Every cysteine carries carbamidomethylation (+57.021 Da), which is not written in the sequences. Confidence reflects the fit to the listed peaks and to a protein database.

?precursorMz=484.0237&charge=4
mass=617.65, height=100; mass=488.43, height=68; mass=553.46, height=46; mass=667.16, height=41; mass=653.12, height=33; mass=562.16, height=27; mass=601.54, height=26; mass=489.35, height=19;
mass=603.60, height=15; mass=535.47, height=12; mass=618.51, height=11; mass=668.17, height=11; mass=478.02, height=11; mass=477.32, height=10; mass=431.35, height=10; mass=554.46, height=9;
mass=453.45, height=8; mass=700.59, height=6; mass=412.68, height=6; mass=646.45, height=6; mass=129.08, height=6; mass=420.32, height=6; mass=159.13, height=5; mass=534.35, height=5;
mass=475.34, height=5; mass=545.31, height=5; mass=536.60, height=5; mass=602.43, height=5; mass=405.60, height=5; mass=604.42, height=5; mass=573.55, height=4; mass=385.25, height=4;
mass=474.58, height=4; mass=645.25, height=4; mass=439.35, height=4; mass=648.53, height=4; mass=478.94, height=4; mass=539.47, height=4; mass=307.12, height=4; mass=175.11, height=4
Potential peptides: {"TRRPPPSLAEQVIGNAAR": 0.99}
Formula: C82H141N29O25
Mass error: +0.2 ppm
Backbone bonds with an ion: 7 of 17
Neutral mass: 1932.066 Da
Order not fixed by the main ion series: T1-L8, A9-E10, N15-A17
Peak identities:
ion	m/z
y(1)	175.11
y(4)	431.35
y(5)	488.43
y(6)	601.54
y(7)	700.59
b(8)²⁺	453.45
b(10)²⁺	553.46
b(11)²⁺	617.65
b(12)²⁺	667.16
y(5) isotope	489.35
y(6) isotope	602.43

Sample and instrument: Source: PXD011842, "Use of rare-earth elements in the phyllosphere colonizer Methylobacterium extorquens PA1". The sample was obtained from Methylorubrum extorquens PA1. Recorded for this sample: strain: PA1; material: bacterial cells. Enzymatic digestion was performed using trypsin. The fragmentation method was HCD, and the measurements were made on Orbitrap Fusion. Fragments were measured at unit resolution, so match them within 0.5 m/z.